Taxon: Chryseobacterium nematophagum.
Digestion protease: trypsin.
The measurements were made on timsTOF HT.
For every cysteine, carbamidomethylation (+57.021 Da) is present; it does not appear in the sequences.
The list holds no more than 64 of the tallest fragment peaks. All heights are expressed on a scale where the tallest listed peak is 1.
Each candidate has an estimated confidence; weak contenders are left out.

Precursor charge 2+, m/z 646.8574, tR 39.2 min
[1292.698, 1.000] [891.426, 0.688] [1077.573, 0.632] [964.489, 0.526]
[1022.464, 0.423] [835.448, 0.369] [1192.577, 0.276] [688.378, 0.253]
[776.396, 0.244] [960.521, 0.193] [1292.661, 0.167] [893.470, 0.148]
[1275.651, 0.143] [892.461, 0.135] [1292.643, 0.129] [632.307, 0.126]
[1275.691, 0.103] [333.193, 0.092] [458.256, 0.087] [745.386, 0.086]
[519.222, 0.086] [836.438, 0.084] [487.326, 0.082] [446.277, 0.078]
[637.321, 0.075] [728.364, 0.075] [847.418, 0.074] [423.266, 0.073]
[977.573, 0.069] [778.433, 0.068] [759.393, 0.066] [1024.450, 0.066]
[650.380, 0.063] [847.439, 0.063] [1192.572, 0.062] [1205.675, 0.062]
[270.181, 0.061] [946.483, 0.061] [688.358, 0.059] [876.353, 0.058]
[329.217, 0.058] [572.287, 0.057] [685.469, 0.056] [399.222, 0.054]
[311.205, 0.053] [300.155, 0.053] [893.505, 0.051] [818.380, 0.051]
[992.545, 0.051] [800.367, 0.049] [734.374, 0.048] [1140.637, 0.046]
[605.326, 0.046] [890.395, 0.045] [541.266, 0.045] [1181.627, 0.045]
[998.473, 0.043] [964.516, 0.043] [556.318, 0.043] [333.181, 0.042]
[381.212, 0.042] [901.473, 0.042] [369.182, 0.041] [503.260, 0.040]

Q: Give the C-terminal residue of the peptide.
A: K, lysine.

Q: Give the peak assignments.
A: 333.193 is y2 | 446.277 is y3 | 688.378 is y5 | 835.448 is y6 | 964.489 is y7 | 1077.573 is y8 | 1205.675 is y9 | 329.217 is b3 | 458.256 is b4 | 605.326 is b5 | 847.439 is b7 | 960.521 is b8 | 946.483 is y7-18 | 311.205 is b3-18 | 1292.698 is prec | 503.260 is int(FNQL) | 519.222 is int(EFNQ)

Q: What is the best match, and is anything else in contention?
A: SKIEFNQLWK
Reliability: firm
Other contenders: -

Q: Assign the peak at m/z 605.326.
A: That's b5 at m/z 605.326, in other words the first 5 residues (SKIEF), charge 1+.

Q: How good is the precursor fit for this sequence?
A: Compared with the calculated m/z (646.8535), the error amounts to +6.0 ppm.